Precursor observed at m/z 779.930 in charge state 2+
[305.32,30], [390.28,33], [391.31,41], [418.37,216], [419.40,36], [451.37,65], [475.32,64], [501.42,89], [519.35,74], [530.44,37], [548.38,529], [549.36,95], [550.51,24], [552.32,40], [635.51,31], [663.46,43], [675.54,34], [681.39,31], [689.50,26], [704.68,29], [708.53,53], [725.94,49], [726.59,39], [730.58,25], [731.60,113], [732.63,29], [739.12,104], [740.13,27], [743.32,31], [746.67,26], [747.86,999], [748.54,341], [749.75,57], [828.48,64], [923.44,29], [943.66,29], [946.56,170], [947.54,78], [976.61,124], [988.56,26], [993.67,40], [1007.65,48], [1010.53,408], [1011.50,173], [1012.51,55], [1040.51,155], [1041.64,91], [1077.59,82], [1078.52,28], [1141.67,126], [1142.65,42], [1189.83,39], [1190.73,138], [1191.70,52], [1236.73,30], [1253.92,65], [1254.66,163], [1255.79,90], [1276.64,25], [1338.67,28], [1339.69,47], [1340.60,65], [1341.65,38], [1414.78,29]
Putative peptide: [iTRAQ8plex]-LTPDM[Oxidation]ETK[iTRAQ8plex] (fairly confident, 90%)
Mods: an iTRAQ 8-plex tag on the N-terminus, oxidation on M5 and an iTRAQ 8-plex tag on K8
Molecular formula: C53[13C]14H115N15[15N]2O22S
Monoisotopic mass: 1557.8534 Da
Bond coverage: 7 of 7
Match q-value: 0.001
Precursor neutral mass: 1557.845 Da
Residues whose order the peaks leave open: none
Fragment matches:
mz,ion
418.37,b1
1040.51,y6
1141.67,y7
731.60,b4
1041.64,y6 iso1
501.42,b2-H2O
519.35,b2
451.37,y1
828.48,y4
1007.65,b6
663.46,y3-H2O
1142.65,y7 iso1
552.32,y2
419.40,b1 iso1
390.28,a1
681.39,y3
943.66,y5
732.63,b4 iso1

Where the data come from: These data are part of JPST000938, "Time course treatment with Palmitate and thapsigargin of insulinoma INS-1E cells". The sample derives from Rattus rattus. The sample: material: INS-1E insulinoma cells; strain: INS-1E. Digestion was done with trypsin. Note that the data were acquired on LTQ Orbitrap Velos with CID fragmentation. Fragment masses are of low resolution, good to about 0.5 m/z.